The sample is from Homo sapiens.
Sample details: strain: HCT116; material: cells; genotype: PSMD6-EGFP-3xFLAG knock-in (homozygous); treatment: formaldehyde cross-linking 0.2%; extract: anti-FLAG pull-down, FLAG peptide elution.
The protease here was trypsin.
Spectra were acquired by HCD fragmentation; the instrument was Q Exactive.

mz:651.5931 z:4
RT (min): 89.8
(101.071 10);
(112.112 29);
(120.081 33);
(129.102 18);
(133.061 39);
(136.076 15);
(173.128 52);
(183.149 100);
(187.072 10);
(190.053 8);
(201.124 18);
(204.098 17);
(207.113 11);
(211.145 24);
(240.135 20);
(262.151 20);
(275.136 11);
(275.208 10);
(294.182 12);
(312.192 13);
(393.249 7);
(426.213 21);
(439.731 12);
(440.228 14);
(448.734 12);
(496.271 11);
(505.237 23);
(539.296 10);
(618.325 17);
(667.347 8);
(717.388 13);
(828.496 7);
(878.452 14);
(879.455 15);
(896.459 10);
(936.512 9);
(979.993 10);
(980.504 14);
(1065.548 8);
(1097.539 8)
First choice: [Delta:H(2)C(2)]-AITVFSPDGHLFQVEYAQEAVKK
Chance of being right: 0.35
Observed mass: 2602.343 Da
Peak labels:
101.071,imm. Q
120.081,imm. F
129.102,y1-H2O
136.076,imm. Y
183.149,a2
211.145,b2
275.208,y2
294.182,b3-H2O
312.192,b3
393.249,b4-H2O
896.459,b9-H2O
936.512,y8
979.993,y17++
1065.548,y9